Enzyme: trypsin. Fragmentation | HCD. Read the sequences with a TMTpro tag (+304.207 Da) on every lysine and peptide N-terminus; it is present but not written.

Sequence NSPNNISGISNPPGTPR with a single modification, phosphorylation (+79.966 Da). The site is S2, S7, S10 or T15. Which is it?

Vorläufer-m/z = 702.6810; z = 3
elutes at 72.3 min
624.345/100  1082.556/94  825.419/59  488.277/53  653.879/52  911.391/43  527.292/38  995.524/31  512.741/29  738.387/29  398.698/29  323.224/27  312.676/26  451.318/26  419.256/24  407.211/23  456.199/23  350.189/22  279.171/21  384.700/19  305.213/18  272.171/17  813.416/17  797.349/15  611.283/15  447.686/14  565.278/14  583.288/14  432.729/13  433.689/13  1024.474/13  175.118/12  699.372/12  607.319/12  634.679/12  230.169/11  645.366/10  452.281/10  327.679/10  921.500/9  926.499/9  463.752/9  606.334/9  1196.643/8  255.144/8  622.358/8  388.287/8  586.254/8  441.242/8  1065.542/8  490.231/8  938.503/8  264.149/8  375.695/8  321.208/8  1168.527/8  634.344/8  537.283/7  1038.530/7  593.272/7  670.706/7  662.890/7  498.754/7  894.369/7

S2 accounts for b4 at 797.349, b5 at 911.391 and y11 at 1082.556, which S7 cannot do. The observation of y8 at 825.419, b5 at 911.391 and y11 at 1082.556 is consistent with S2 and inconsistent with S10. ion(s): y6 at 624.345, y8 at 825.419 and y11 at 1082.556 | fits: S2 | does not fit: T15. The site is S2, that is, NS[+79.9663]PNNISGISNPPGTPR.

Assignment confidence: confident
Peak assignments:
y1: 175.12
y2-NH3: 255.14
y5++: 264.15
y2: 272.17
whole tag: 305.21
y6++: 312.68
b1: 419.26
b2-H3PO4: 488.28
y5: 527.29
b2: 586.25
y6-H2O: 606.33
y6-NH3: 607.32
y6: 624.35
b4-H3PO4: 699.37
y7: 738.39
b4: 797.35
b5-H3PO4: 813.42
y8: 825.42
b5-NH3: 894.37
b5: 911.39
b6-H3PO4: 926.50
y9: 938.50
y10: 995.52
b6: 1024.47
y11: 1082.56
b8: 1168.53